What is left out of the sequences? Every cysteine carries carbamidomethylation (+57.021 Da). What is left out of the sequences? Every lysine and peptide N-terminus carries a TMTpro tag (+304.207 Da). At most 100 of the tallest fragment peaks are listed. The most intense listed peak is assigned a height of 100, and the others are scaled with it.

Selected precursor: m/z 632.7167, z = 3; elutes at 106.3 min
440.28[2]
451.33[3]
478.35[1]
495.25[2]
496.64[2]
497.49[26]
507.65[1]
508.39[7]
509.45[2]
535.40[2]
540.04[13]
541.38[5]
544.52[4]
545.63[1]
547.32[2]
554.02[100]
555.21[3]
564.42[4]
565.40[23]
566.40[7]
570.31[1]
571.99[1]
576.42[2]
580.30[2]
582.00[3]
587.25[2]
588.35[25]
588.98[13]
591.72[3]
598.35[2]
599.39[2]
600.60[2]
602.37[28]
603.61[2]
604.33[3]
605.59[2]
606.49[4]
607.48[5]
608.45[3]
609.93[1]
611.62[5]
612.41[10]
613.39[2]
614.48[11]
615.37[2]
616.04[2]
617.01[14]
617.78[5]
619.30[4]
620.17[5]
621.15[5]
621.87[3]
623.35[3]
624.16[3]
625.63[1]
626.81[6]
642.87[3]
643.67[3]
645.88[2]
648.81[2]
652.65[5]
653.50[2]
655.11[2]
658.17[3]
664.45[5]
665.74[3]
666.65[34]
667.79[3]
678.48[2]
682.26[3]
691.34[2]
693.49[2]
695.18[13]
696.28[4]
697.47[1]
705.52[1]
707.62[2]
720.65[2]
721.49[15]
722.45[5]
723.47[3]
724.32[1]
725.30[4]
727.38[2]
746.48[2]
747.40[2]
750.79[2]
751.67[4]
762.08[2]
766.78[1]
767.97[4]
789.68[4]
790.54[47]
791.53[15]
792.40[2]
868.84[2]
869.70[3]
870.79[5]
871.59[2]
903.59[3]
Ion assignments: y1 +K = 451.33 | y2 +G = 508.39 | y3 +G = 565.40 | y4 +V = 664.45 | y5 +G = 721.49 | y6 +S[-18.0106] = 790.54 | y7 +L = 903.59 | b2 +VH = 541.38 | b3 +A = 612.41 | b7++ = 497.49 | b8++ +L = 554.02 | b9++ +S[-18.0106] = 588.35 | b10++ +G = 617.01 | b11++ +V = 666.65 | b12++ +G = 695.18 | y2 13C = 509.45 | y3 13C = 566.40 | b3 13C = 613.39 | y5 13C = 722.45 | y6 13C = 791.53
Putative peptide: VHAPGLNLS[-18.0106]GVGGK
Reliability: 0.90
Alternative assignments: -
PTMs: dehydration on S9; Share of listed intensity explained: 58%; Bonds covered: 9 of 13; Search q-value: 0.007; Source protein: Neuroblast differentiation-associated protein AHNAK (AHNAK, Q09666); Location: 5324-5337

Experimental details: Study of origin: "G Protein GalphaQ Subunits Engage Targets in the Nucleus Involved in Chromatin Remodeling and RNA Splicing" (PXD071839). In terms of species, the sample is from Homo sapiens. The peptides come from proteins digested with trypsin. Tandem mass spectra were obtained on Orbitrap Fusion by means of CID fragmentation. Low-resolution MS/MS; allow 0.5 m/z on fragment masses.